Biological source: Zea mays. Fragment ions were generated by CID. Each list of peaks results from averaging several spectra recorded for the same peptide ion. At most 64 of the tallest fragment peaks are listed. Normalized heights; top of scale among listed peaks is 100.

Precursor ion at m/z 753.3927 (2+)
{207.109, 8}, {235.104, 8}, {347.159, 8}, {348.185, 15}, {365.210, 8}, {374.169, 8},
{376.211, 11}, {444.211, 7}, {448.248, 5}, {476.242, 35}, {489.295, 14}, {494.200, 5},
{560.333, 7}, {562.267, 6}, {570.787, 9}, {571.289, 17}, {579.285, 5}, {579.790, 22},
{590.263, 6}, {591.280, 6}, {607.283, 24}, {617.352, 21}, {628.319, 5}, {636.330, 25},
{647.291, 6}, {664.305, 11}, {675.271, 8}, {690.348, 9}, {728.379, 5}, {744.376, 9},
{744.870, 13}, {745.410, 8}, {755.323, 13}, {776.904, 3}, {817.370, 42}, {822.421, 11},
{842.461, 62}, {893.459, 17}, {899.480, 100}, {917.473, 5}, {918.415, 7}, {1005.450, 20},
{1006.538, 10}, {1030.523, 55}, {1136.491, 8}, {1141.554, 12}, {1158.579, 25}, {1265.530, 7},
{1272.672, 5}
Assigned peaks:
y4+: 376.211
y5+ +L: 489.295
y6+ +A: 560.333
y7+ +G: 617.352
y8+ +Q: 745.410
y9+ +P: 842.461
y10+ +G: 899.480
y11+ +M: 1030.523
y12+ +Q: 1158.579
y12++: 579.790
y13++ +I: 636.330
b2+ +SF: 235.104
b3+ +I: 348.185
b4+ +Q: 476.242
b5+ +M: 607.283
b6+ +G: 664.305
y8-NH3+: 728.379
y12-NH3+: 1141.554
y12-H2O++: 570.787
b5-NH3+: 590.263
a2+: 207.109
a4+: 448.248
a5+: 579.285
precursor-H2O++: 744.376
precursor-NH3++: 744.870
First choice: SFIQMGPQGALGATK
Reliability: 0.99
PTMs: none
Elemental formula: C66H108N18O20S
Calculated monoisotopic mass: 1504.7708 Da
Explained intensity: 68%
Bonds covered: 10 of 14
Residues whose order the peaks leave open: S1-F2, G12-K15